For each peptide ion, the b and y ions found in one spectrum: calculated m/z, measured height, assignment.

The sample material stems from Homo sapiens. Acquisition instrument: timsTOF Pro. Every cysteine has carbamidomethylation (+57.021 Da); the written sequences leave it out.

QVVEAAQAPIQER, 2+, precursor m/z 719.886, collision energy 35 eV
304.162 54 y2
432.220 100 y3
456.245 82 b4
545.304 56 y4
598.320 92 b6
642.357 35 y5
713.394 66 y6
726.378 44 b7
841.453 54 y7
912.490 42 y8
983.527 59 y9
1112.569 74 y10
1211.638 20 y11

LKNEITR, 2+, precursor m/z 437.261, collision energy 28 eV
276.167 26 y2
356.229 33 b3
389.251 18 y3
518.293 16 y4
632.336 100 y5
760.431 16 y6

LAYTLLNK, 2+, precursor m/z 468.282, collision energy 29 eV
261.156 31 y2
374.240 50 y3
487.324 33 y4
562.324 56 b5
588.372 100 y5
751.435 36 y6
822.472 58 y7

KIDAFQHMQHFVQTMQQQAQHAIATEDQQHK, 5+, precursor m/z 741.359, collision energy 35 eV
284.172 57 y2
328.162 37 y5++
357.213 50 b3
540.289 56 y4
550.271 47 b9++
618.801 80 b10++
639.315 83 y11++
655.316 29 y5
692.335 31 b11++
703.345 59 y12++
703.377 48 b6
738.863 49 y13++
741.869 58 b12++
784.358 37 y6
802.892 58 y14++
805.898 65 b13++
840.436 34 b7
856.422 40 b14++
866.922 100 y15++
885.406 58 y7
921.943 13 b15++
930.951 85 y16++
956.443 42 y8
971.477 35 b8
985.972 28 b16++
996.471 41 y17++
1046.995 69 y18++
1050.001 79 b17++
1069.527 29 y9
1099.535 32 b9
1111.024 34 y19++
1140.564 25 y10
1213.578 85 b20++
1277.623 25 y11
1282.108 58 b21++
1476.719 24 y13

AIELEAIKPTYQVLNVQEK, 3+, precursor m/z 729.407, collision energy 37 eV
276.155 70 y2
314.171 64 b3
404.214 71 y3
427.255 45 b4
503.282 53 y4
556.298 39 b5
615.342 25 b11++
617.325 95 y5
627.335 34 b6
659.854 59 y11++
723.901 59 y12++
728.906 47 b13++
730.409 99 y6
780.443 100 y13++
815.962 39 y14++
829.478 84 y7
868.514 56 b8
880.483 41 y15++
937.025 64 y16++
957.536 26 y8
1001.546 80 y17++
1066.614 36 b10
1120.600 38 y9
1221.647 32 y10
1318.700 21 y11
1446.795 24 y12

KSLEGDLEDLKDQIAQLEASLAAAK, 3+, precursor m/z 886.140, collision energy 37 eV
360.224 19 y4
515.282 71 b5
560.340 56 y6
614.825 53 b11++
630.309 45 b6
631.377 54 y7
672.338 68 b12++
736.367 37 b13++
760.420 20 y8
792.909 55 b14++
828.428 47 b15++
872.436 47 b8
873.504 26 y9
892.457 28 b16++
987.463 11 b9
1001.563 24 y10
1014.055 58 y19++
1049.039 42 b19++
1072.600 25 y11
1092.555 37 b20++
1100.547 100 b10
1313.742 15 y13

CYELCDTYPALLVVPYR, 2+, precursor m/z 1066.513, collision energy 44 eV
435.235 89 y3
453.144 29 b3
566.228 100 b4
726.259 30 b5
746.456 35 y6
841.286 59 b6
859.540 58 y7
942.333 40 b7
1027.630 30 y9
1105.396 44 b8
1190.693 40 y10
1291.741 35 y11
1386.570 27 b11
1406.768 55 y12
1566.798 11 y13

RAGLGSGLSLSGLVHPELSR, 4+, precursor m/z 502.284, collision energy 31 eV
262.151 65 y2
369.698 48 y6++
375.235 34 y3
398.251 58 b4
455.272 35 b5
504.278 25 y4
542.305 31 b6
547.801 25 y10++
599.326 46 b7
601.330 100 y5
647.859 50 y12++
703.399 37 b15++
712.410 39 b8
738.389 29 y6
799.442 34 b9
837.458 46 y7
1007.563 35 y9
1094.595 29 y10

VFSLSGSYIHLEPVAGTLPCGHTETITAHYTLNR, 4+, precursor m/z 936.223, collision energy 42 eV
289.162 61 y2
334.176 67 b3
503.294 49 y4
800.922 48 b15++
803.416 54 y6
807.405 34 y14++
874.453 66 y7
887.420 46 y15++
935.947 95 y16++
936.499 94 b18++
975.501 41 y8
992.489 80 y17++
1043.013 100 y18++
1071.523 33 y19++
1088.585 48 y9
1091.552 47 b10
1107.042 88 y20++
1156.576 46 y21++
1189.632 30 y10
1205.103 61 y22++
1269.624 45 y23++

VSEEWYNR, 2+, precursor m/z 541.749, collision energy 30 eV
289.162 24 y2
445.193 18 b4
452.225 23 y3
631.272 20 b5
638.305 86 y4
767.347 82 y5
896.390 61 y6
983.422 100 y7

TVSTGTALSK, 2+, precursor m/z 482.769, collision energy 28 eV
418.266 40 y4
519.314 26 y5
576.335 18 y6
618.309 23 b7
677.383 26 y7
764.415 100 y8
863.483 42 y9

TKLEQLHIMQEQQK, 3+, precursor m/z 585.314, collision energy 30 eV
230.150 100 b2
403.230 57 y3
425.743 66 b7++
472.277 40 b4
482.285 5 b8++
532.273 37 y4
547.805 67 b9++
641.832 35 y10++
660.331 29 y5
706.354 61 y11++
713.419 27 b6
762.896 69 y12++
791.372 40 y6
826.943 41 y13++
850.478 51 b7
904.456 33 y7
963.562 31 b8
1154.599 31 y9